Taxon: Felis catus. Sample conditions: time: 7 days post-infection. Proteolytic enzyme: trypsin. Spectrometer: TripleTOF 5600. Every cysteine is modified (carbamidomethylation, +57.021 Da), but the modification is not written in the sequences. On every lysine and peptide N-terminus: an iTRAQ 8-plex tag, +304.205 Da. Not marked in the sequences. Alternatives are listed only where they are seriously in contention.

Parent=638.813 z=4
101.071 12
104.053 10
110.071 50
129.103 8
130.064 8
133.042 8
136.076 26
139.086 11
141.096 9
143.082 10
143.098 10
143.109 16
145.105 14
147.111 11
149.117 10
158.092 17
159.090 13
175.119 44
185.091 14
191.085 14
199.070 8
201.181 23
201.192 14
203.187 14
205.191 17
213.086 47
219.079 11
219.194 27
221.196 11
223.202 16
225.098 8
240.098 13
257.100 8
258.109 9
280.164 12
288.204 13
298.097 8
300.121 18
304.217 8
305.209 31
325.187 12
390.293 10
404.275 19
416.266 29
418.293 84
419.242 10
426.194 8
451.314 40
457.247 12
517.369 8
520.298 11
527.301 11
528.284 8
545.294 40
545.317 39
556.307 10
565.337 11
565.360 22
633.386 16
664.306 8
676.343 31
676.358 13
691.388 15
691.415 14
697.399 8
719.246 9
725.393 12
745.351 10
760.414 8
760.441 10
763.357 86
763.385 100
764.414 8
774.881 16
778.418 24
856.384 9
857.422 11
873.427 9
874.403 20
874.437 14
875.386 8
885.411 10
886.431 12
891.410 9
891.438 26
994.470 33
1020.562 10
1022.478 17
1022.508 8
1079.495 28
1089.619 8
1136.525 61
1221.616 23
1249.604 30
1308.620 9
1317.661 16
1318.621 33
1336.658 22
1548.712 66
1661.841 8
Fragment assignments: y1 = 175.119; y2 = 288.204; y3 = 416.266; y4 = 545.294; y5 = 676.343; y6 = 763.385; y7 = 891.438; b1 = 418.293; b2 = 565.360; b3 = 725.393; b4 = 885.411; b5 = 1022.478; b6 = 1079.495; b7 = 1136.525; b8 = 1249.604; b9 = 1336.658; b11 = 1548.712; b11(2+) = 774.881; b12 = 1661.841; y1-NH3 = 158.092; y4-H2O = 527.301; y4-NH3 = 528.284; y7-H2O = 873.427; y7-NH3 = 874.403; b9-H2O = 1318.621; b13-H2O(2+) = 886.431; a3 = 697.399; a8 = 1221.616; internal SP = 185.091; internal SM-CO = 191.085; internal PD = 213.086; internal SM = 219.079; internal EQ-H2O = 240.098; internal EQ = 258.109; internal CH = 298.097; Imm-Q = 101.071; Imm-M = 104.053; Imm-H = 110.071; Imm-C(cam) = 133.042; whole tag = 305.209
Call: IFCCHGGLSPDLQSMEQIR 0.99
Mods: only the fixed ones | Bond coverage: 17 of 18 | Order taken from the database: P10-D11